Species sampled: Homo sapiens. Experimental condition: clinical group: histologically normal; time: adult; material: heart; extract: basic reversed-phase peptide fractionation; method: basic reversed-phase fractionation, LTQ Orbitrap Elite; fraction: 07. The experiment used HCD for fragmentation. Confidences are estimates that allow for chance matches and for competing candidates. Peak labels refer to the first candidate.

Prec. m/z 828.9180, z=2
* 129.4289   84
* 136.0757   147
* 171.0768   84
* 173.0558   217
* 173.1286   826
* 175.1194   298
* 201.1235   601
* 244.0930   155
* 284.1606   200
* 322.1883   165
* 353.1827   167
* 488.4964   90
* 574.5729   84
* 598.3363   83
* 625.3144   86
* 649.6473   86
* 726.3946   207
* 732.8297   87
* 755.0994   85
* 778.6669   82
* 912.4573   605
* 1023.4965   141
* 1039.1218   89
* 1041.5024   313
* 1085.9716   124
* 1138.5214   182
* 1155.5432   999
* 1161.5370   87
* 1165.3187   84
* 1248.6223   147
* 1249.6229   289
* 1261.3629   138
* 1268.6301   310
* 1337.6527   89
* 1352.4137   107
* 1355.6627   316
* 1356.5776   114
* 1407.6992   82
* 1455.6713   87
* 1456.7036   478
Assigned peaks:
- y1 +R, 175.1194
- y2 +F, 322.1883
- y4 +YL, 598.3363
- y5 +Q, 726.3946
- y7 +GE, 912.4573
- y8 +E, 1041.5024
- y9 +N, 1155.5432
- y10 +L, 1268.6301
- y11 +S, 1355.6627
- y12 +T, 1456.7036
- b2 +TV, 201.1235
- y8-H2O, 1023.4965
- y9-NH3, 1138.5214
- y11-H2O, 1337.6527
- b3-H2O, 284.1606
- a2, 173.1286
- internal NE, 244.0930
- Y immonium, 136.0757
ID: TVTSLNEGEQYLFR [very high]
Mods: none
Mass error: +3.6 ppm
Intensity explained: 71%
Organism: Homo sapiens
Precursor neutral mass: 1655.821 Da